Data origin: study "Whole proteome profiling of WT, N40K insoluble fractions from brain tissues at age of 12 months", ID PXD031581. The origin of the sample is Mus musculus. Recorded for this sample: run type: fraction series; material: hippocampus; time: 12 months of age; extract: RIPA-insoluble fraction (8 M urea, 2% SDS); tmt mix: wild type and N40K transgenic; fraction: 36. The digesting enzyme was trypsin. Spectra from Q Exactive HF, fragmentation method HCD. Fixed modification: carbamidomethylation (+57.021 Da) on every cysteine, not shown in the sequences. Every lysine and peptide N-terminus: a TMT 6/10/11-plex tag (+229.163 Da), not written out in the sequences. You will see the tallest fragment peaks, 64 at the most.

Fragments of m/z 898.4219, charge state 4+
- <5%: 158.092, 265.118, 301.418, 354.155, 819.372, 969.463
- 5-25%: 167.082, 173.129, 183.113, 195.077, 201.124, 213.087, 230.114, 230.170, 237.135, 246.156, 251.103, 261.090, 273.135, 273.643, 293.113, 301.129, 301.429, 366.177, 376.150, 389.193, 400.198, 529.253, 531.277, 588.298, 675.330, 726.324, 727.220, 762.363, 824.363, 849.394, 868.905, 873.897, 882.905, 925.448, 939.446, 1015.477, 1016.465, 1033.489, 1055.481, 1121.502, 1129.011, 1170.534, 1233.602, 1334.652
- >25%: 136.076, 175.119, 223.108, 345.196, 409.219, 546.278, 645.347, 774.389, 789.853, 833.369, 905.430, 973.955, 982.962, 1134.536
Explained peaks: 175.119 = y1+ +R, 246.156 = y2+ +A, 409.219 = y3+ +Y, 546.278 = y4+ +H, 273.643 = y4++, 645.347 = y5+ +V, 774.389 = y6+ +E, 905.430 = y7+ +M, 1033.489 = y8+ +Q, 1134.536 = y9+ +T, 1233.602 = y10+ +V, 345.196 = b1+ +D, 531.277 = b2+ +W, 588.298 = b3+ +G, 675.330 = b4+ +S, 762.363 = b5+ +S, 849.394 = b6+ +S, 1121.502 = b9+ +GSQ, 789.853 = b13++, 833.369 = b14++ +S, 882.905 = b15++ +V, 939.446 = b16++ +L, 982.962 = b17++ +S, 1129.011 = b19++ +YE, 158.092 = y1-NH3+, 529.253 = y4-NH3+, 1015.477 = y8-H2O+, 1016.465 = y8-NH3+, 824.363 = b14-H2O++, 873.897 = b15-H2O++, 973.955 = b17-H2O++, 1055.481 = b18-H2O++, 1170.534 = b20-H2O++, 173.129 = internal-LS-CO, 183.113 = internal-LS-H2O, 201.124 = internal-LS, 223.108 = internal-SY-CO, 230.114 = internal-TQ, 237.135 = internal-VH, 251.103 = internal-SY, 261.090 = internal-ME, 265.118 = internal-YE-CO, 273.135 = internal-HY-CO, 293.113 = internal-YE, 301.129 = internal-HY, 366.177 = internal-EVH, 400.198 = internal-VHY, 136.076 = imm Y, 230.170 = tag ion
Peptide call: DWGSSSGSQGREDSVLSYETVTQMEVHYAR, probability 99%
Modifications: only the fixed ones
Monoisotopic mass: 3589.6582 Da
Share of listed intensity explained: 87%
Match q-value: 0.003
Source protein: Disks large homolog 4 (Dlg4, Q62108)